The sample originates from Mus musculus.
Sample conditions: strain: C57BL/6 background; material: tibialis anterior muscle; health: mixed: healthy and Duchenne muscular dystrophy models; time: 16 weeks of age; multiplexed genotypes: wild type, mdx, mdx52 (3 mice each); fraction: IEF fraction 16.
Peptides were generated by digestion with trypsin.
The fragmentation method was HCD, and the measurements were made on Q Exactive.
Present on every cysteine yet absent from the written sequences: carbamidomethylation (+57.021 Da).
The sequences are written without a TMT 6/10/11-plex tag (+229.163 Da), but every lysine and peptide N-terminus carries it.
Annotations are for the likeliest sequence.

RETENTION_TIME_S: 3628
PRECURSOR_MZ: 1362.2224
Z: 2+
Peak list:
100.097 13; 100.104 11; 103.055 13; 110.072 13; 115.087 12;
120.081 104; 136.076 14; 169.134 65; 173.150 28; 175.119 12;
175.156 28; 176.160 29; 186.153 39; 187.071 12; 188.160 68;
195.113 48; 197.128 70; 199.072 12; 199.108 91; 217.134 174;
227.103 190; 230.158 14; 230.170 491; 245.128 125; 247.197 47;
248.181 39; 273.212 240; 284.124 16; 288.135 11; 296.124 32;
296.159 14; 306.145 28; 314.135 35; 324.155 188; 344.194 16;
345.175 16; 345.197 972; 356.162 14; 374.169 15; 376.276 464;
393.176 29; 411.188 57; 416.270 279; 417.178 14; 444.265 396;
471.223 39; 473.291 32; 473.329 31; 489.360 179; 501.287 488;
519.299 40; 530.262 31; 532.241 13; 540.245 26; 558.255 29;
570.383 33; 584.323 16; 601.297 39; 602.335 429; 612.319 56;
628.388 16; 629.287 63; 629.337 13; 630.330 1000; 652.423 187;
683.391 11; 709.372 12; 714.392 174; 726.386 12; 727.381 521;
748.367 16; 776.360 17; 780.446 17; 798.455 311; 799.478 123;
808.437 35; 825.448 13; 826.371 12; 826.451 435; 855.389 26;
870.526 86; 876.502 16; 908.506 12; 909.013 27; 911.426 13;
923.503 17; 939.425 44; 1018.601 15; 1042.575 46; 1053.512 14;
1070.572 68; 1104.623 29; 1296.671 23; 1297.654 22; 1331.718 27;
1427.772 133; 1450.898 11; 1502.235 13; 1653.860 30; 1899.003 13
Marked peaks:
376.276: y1 +K
489.360: y2 +I
652.423: y3 +Y
870.526: y5 +AF
1104.623: y7 +SF
1427.772: y10 +PPE
714.392: y10^2
1653.860: y12 +PE
345.197: b1 +D
444.265: b2 +V
501.287: b3 +G
630.330: b4 +E
727.381: b5 +P
826.451: b6 +V
923.503: b7 +P
1070.572: b8 +F
1296.671: b10 +PE
612.319: b4-H2O
709.372: b5-H2O
808.437: b6-H2O
416.270: a2
473.291: a3
602.335: a4
798.455: a6
1042.575: a8
169.134: internal PV-CO
187.071: internal GE
195.113: internal PP
197.128: internal PV
199.108: internal EP-CO
217.134: internal PF-CO
227.103: internal EP
245.128: internal PF
284.124: internal GEP
288.135: internal SFA-H2O
296.124: internal PES-H2O
306.145: internal SFA
314.135: internal PES
324.155: internal PEP
344.194: internal VPF
356.162: internal FPE-H2O
374.169: internal FPE
411.188: internal PPES
471.223: internal PFPE
532.241: internal PESFA
558.255: internal PPESF
120.081: F immonium
136.076: Y immonium
230.170: tag ion
Possible peptides:
  DVGEPVPFPEPPESFAFYIK	99%
Modifications: only the fixed ones
Precursor error: +0.1 ppm
Matched intensity: 85%
Cleavages seen: 14 of 19
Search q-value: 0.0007
From protein: Leucine-rich PPR motif-containing protein, mitochondrial (Lrpprc, Q6PB66)
Protein positions: 1363-1382
Organism: Mus musculus
Observed mass: 2722.430 Da